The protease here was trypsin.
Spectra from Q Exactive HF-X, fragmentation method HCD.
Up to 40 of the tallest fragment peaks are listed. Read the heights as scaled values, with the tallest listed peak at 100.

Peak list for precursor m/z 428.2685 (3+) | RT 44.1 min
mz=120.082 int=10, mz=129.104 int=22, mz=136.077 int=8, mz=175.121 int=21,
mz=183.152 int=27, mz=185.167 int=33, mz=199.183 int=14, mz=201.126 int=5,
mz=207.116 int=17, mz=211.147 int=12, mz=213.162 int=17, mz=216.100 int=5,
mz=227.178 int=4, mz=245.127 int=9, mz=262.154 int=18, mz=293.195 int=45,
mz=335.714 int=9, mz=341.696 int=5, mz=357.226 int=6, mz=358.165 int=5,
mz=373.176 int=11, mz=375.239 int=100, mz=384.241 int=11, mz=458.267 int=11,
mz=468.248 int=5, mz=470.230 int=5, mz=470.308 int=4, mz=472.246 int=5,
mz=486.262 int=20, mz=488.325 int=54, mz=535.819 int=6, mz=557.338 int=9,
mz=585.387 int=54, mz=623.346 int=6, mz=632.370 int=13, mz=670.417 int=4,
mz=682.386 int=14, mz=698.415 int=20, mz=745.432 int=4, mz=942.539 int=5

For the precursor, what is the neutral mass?
1281.784 Da, from (m/z − 1.00728) × 3.

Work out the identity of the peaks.
- 175.121: y1
- 183.152: int. LP-CO
- 185.167: a2
- 199.183: int. II-CO
- 201.126: int. IS
- 211.147: int. LP
- 213.162: b2
- 227.178: int. II
- 245.127: y2-NH3
- 262.154: y2
- 293.195: y5^2+
- 357.226: y3-H2O
- 358.165: int. EDL
- 373.176: int. KED
- 375.239: y3
- 470.308: b4
- 472.246: int. VKED
- 486.262: int. KEDL
- 488.325: y4
- 535.819: y9^2+
- 670.417: a6
- 698.415: b6
- 942.539: y8

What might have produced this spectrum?
IVKEDLPIISR (99%)